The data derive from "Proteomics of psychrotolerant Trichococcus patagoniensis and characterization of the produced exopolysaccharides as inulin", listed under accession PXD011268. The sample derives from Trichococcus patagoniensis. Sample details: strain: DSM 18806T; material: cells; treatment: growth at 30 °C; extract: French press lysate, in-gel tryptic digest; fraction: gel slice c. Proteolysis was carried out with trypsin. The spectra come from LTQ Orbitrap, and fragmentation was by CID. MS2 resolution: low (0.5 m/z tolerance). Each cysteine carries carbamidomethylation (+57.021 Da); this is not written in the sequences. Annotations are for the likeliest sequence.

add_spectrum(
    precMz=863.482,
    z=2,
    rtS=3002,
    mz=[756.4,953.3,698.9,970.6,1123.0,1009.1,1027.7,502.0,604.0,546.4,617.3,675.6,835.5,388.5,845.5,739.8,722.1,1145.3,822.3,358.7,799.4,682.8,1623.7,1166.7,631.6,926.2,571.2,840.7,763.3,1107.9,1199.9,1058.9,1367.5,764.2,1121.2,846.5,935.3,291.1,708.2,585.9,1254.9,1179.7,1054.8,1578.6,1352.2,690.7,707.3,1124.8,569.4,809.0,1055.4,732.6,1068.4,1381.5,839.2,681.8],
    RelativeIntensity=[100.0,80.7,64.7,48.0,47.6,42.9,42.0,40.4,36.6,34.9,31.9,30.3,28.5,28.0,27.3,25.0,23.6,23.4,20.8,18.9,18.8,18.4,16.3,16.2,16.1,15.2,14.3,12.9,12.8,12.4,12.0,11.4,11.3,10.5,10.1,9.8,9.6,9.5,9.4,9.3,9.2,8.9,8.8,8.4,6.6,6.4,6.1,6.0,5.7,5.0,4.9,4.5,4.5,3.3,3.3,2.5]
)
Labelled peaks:
m/z 546.4: y4
m/z 970.6: y8
m/z 1027.7: y9 +G
m/z 571.2: y10++ +L
m/z 1254.9: y11 +N
m/z 675.6: y12-H2O++
m/z 732.6: y13-H2O++
m/z 569.4: b5-NH3
m/z 756.4: y6 or b7
Candidate: IMNINLGTLPIGQWR
Conf.: 0.99
Theoretical neutral mass: 1724.9396 Da | Protein's organism: Trichococcus patagoniensis | Measured neutral mass: 1724.949 Da